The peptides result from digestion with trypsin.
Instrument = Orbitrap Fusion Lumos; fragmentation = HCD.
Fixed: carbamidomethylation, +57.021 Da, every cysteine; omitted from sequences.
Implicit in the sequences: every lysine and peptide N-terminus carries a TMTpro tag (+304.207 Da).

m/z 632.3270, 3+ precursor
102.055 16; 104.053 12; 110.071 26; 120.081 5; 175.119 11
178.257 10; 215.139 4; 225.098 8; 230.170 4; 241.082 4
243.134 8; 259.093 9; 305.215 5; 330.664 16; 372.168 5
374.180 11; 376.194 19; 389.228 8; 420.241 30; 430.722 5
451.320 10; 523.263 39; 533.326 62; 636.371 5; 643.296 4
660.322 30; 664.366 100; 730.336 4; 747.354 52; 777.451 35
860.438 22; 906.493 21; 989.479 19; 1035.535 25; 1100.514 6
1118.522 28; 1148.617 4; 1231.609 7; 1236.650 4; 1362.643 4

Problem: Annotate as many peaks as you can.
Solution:
175.119  y1 +R
376.194  y3 +SN
523.263  y4 +F
660.322  y5 +H
330.664  y5²⁺
747.354  y6 +S
374.180  y6²⁺
860.438  y7 +L
430.722  y7²⁺
989.479  y8 +E
1118.522  y9 +E
1231.609  y10 +I
1362.643  y11 +M
420.241  b1 +D
533.326  b2 +I
664.366  b3 +M
777.451  b4 +I
906.493  b5 +E
1035.535  b6 +E
1148.617  b7 +L
643.296  y5-NH3
1100.514  y9-H2O
636.371  a3
215.139  int. IE-CO
225.098  int. SH
241.082  int. EE-H2O
243.134  int. IE
259.093  int. EE
372.168  int. SHF
102.055  imm(E)
104.053  imm(M)
110.071  imm(H)
120.081  imm(F)
305.215  cleaved tag

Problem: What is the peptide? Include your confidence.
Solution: DIMIEELSHFSNR (confidence 0.99)

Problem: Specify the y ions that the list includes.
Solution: y1, y3, y4, y5, y6, y7, y8, y9, y10 and y11.

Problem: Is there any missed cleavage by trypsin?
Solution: None.